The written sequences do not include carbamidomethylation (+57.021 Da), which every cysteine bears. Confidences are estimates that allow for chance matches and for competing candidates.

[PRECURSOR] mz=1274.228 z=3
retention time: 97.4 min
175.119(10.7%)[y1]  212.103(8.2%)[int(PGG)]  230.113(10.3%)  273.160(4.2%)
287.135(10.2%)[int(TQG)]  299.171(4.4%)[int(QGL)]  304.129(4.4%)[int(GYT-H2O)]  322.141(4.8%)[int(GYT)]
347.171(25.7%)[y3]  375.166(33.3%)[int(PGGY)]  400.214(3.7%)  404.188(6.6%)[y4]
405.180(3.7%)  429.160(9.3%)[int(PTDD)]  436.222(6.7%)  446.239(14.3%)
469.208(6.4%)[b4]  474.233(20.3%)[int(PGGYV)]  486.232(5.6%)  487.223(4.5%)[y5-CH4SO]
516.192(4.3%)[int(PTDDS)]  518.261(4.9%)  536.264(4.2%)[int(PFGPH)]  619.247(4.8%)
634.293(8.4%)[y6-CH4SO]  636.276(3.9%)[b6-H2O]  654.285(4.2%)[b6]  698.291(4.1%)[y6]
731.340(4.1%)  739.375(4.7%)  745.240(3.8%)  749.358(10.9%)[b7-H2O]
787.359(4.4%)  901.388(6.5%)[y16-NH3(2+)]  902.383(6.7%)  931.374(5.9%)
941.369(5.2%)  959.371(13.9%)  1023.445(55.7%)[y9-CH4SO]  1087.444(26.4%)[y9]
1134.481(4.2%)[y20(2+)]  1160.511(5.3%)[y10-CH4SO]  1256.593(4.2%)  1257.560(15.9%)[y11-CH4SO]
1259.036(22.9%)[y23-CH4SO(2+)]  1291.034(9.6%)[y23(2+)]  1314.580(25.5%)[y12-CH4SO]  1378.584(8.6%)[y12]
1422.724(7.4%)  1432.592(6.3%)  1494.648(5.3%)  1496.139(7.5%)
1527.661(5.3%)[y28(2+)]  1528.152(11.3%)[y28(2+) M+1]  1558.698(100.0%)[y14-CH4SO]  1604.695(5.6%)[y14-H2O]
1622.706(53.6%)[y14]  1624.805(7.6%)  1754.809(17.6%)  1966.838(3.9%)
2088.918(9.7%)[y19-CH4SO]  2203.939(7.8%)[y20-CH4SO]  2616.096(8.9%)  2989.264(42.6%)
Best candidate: FGYTQGLPGGYVPTDDSCSPVPFGPHPYEFM(ox)GGDR (90%)
PTMs: oxidation on M31; Theoretical neutral mass: 3819.6610 Da; Intensity explained: 72%; Backbone bonds with an ion: 12 of 34; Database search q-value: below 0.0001; Measured neutral mass: 3819.662 Da; Order taken from the database: F1-T4, Q5-G6, P8-V12, P13-D15, D16-V21, P22-F23, G24-H26, P27-E29, F30-M31, G33-D34

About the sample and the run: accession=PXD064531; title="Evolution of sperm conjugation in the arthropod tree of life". Experimental condition: organism: Cuerna striata; material: spermatostyles (pooled from several males); extract: SDS-PAGE gel slice, in-gel tryptic digest; fraction: gel slice 2. The proteins had been digested by trypsin. MS instrument: Orbitrap Fusion Lumos.